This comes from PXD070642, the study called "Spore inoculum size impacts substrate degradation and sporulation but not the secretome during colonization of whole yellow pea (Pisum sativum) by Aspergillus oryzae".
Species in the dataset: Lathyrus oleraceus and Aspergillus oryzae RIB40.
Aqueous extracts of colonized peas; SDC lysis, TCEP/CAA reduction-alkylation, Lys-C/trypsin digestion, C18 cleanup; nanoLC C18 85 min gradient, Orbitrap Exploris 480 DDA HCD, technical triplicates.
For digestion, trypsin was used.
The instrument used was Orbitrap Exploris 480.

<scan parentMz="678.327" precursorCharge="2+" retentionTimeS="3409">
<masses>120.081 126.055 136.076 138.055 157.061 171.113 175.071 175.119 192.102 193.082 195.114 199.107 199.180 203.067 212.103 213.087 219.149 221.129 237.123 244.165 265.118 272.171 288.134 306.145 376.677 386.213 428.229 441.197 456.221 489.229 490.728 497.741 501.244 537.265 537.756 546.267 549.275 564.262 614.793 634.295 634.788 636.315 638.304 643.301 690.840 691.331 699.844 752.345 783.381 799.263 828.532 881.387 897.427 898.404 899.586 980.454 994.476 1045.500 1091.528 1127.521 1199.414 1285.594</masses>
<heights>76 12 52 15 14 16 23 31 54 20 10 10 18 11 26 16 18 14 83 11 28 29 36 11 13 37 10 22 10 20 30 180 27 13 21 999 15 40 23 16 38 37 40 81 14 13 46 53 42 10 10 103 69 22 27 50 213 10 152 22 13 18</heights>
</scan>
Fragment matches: 120.081 imm(F), 136.076 imm(Y), 157.061 internal-SS-H2O, 171.113 internal-TP-CO, 175.071 internal-SS, 175.119 y1, 195.114 internal-PP, 199.107 internal-TP, 212.103 internal-PN, 237.123 a2, 265.118 b2, 288.134 internal-WT, 489.229 y8-NH3++, 497.741 y8++, 537.265 y9-H2O++, 537.756 y9-NH3++, 546.267 y9++, 549.275 y4, 636.315 y5, 783.381 y6, 897.427 y7, 994.476 y8, 1091.528 y9
Ranked matches:
  YTPPNFSSWTR - 90%
Mods: none
Protein: Probable beta-glucosidase A (bglA, Q2UUD6)
Residues the ladder does not order: Y1-T2, S8-T10